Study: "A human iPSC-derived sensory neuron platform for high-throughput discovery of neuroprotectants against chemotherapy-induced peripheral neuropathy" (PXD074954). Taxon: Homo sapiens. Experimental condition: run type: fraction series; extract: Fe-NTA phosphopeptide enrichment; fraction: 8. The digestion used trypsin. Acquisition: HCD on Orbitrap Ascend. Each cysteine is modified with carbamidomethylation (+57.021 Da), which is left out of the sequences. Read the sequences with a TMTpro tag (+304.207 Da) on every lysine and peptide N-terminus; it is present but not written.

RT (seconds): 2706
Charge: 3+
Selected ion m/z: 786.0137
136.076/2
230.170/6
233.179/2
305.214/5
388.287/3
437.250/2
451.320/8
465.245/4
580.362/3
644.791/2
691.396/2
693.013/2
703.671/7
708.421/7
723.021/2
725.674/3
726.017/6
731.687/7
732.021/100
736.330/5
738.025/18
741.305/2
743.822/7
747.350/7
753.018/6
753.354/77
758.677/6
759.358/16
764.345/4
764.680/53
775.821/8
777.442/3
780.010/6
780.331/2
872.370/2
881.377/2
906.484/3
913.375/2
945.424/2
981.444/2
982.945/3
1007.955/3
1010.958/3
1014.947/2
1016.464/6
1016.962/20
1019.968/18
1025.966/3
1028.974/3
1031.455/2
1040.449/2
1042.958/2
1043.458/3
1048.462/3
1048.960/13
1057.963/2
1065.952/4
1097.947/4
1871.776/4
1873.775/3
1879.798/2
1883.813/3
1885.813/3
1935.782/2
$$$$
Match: CM[Oxidation]SCSSYRES[Phospho]QEK
Probability correct: 0.80
Runners-up: CM[Oxidation]S[Phospho]CSSYRESQEK, 0.10; CM[Oxidation]SCS[Phospho]SYRESQEK, 0.05; CM[Oxidation]SCSS[Phospho]YRESQEK, 0.05
These differ only in where the modification sits.
Species: Homo sapiens
Peaks accounted for (best match): 136.076 is imm(Y), 305.214 is intact tag, 437.250 is a1+, 451.320 is y1+, 465.245 is b1+, 580.362 is y2+, 691.396 is y3-NH3+, 708.421 is y3+, 741.305 is b9++, 753.354 is parent-H3PO4+++, 764.680 is parent-CH4SO+++, 775.821 is b10-H3PO4++, 777.442 is y4-H3PO4+, 780.010 is parent-H2O+++, 780.331 is parent-NH3+++, 906.484 is y5-H3PO4+, 1873.775 is y12-H2O+